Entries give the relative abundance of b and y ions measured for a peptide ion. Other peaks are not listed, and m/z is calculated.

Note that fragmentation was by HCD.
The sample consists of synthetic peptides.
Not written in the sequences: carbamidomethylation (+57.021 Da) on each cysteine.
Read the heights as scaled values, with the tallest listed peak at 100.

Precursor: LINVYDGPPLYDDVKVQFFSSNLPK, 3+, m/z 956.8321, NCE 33
147.113	7	y1
227.175	48	b2
244.166	71	y2
341.218	100	b3
357.250	9	y3
440.287	15	b4
471.293	3	y4
558.325	12	y5
603.350	3	b5
645.357	10	y6
775.398	4	b7
792.425	12	y7
812.422	4	y14++
893.954	7	y15++
939.493	18	y8
999.023	7	y17++
1047.549	33	y18++
1067.552	23	y9
1076.060	27	y19++
1133.573	13	y20++
1166.620	15	y10
1215.105	16	y21++
1264.639	4	y22++
1294.715	10	y11
1393.784	7	y12
1508.811	7	y13
1623.838	9	y14
1786.901	5	y15

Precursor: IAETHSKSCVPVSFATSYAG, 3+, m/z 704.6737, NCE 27
147.076	79	y2
185.128	4	b2
310.140	18	y3
314.171	3	b3
552.278	5	b5
557.271	21	b10++
655.332	23	b12++
698.848	36	b13++
767.405	4	b7
772.382	88	b14++
807.901	83	b15++
858.425	42	b16++
901.941	100	b17++
902.425	98	y9
983.472	42	b18++
1113.536	24	b10

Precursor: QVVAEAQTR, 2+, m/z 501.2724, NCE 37
175.119	12	y1
228.134	14	b2
276.167	5	y2
327.203	3	b3
404.225	7	y3
475.262	45	y4
604.305	38	y5
675.342	85	y6
774.410	100	y7
873.479	6	y8

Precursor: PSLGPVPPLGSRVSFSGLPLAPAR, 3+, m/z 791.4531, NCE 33
175.119	12	y1
185.092	37	b2
298.176	13	b3
312.695	3	y6++
343.209	3	y3
355.198	23	b4
414.246	3	y4
452.250	5	b5
551.319	18	b6
624.383	9	y6
648.372	2	b7
757.926	5	y15++
814.468	2	y16++
862.994	15	y17++
911.520	100	y18++
1009.581	28	y20++
1028.589	2	y10
1038.092	28	y21++
1094.634	6	y22++
1138.150	5	y23++

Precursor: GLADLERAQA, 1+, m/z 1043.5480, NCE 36
171.113	31	b2
218.114	5	y2
242.150	16	b3
357.177	52	b4
445.252	30	y4
470.261	18	b5
574.294	8	y5
599.304	8	b6
687.378	100	y6
755.405	33	b7
826.442	11	b8
954.500	13	b9

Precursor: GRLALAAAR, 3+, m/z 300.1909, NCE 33
159.100	3	y3++
175.119	87	y1
214.130	51	b2
246.156	40	y2
317.193	86	y3
327.208	41	b7++
327.214	41	b3
388.230	93	y4
398.251	100	b4
501.314	7	y5
511.335	25	b5
582.372	5	b6

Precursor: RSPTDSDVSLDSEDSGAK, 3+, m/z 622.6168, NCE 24
147.113	3	y1
218.150	1	y2
244.140	1	b2
275.171	2	y3
279.138	2	b5++
322.654	1	b6++
362.203	5	y4
380.167	12	b7++
404.670	2	y8++
429.701	22	b8++
442.241	3	b4
461.212	12	y9++
473.217	35	b9++
477.230	7	y5
504.728	14	y10++
529.759	4	b10++
554.262	5	y11++
557.268	7	b5
587.273	9	b11++
606.273	14	y6
630.789	5	b12++
644.300	5	b6
693.305	37	y7
695.310	3	b13++
759.327	77	b7
796.340	1	b15++
808.332	100	y8
858.395	40	b8
921.416	30	y9
945.427	29	b9
1008.448	53	y10
1058.511	3	b10
1107.516	2	y11

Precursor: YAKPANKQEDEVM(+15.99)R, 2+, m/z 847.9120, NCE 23
363.203	25	b3
421.223	11	y3
531.293	10	b5
550.265	33	y4
665.292	9	y5
666.814	100	y11++
730.862	69	y12++
766.380	7	y13++
773.430	12	b7
922.393	15	y7
1145.559	36	b10
1332.621	78	y11

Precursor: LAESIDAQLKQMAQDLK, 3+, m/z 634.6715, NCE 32
147.113	28	y1
185.128	79	b2
260.197	48	y2
314.171	10	b3
375.224	11	y3
401.203	5	b4
481.260	5	y8++
503.282	10	y4
537.802	4	y9++
574.320	16	y5
601.832	5	y10++
637.350	34	y11++
694.864	44	y12++
700.351	4	b7
700.366	4	b13++
705.360	16	y6
751.406	26	y13++
794.922	72	y14++
828.410	4	b8
833.419	24	y7
859.443	100	y15++
878.451	2	b16++
894.962	67	y16++
961.514	26	y8
1074.598	19	y9
1202.656	9	y10
1273.693	7	y11
1388.720	10	y12

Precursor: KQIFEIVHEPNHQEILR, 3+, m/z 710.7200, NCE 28
175.119	17	y1
257.161	5	b2
370.245	5	b3
398.227	5	y6++
498.287	28	b8++
503.775	34	y8++
530.330	5	y4
562.809	28	b9++
568.296	13	y9++
636.826	34	y10++
658.388	7	y5
668.356	6	b11++
686.360	18	y11++
742.902	13	y12++
807.423	23	y13++
858.508	15	b7
880.958	59	y14++
937.500	100	y15++
978.521	6	b16++
1001.529	38	y16++
1006.543	90	y8
1124.610	18	b9
1135.585	19	y9
1272.644	20	y10

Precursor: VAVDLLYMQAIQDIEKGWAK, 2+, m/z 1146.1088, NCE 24
147.113	2	y1
171.113	2	b2
218.150	9	y2
385.208	7	b4
404.229	3	y3
461.251	14	y4
498.292	9	b5
589.346	13	y5
611.376	13	b6
718.388	8	y6
774.440	12	b7
831.472	7	y7
840.924	6	y14++
897.466	5	y15++
905.480	7	b8
944.498	2	b17++
946.499	10	y8
954.008	10	y16++
1011.522	100	y17++
1033.539	7	b9
1061.056	5	y18++
1073.056	3	b19++
1074.558	16	y9
1104.576	11	b10
1187.642	13	y10
1217.660	5	b11
1258.679	16	y11
1386.738	16	y12
1460.745	4	b13
1517.778	16	y13
1680.841	15	y14
1793.925	2	y15

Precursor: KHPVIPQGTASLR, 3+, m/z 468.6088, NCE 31
175.119	12	y1
231.645	3	b4++
266.161	27	b2
336.713	7	b6++
363.214	6	b3
366.704	2	y7++
375.235	12	y3
400.742	4	b7++
415.230	51	y8++
429.253	4	b8++
446.272	25	y4
462.282	25	b4
471.772	2	y9++
575.366	51	b5
604.341	100	y6
638.362	3	y12++
672.419	3	b6
732.400	28	y7
800.478	2	b7
829.453	39	y8
857.499	1	b8
942.537	2	y9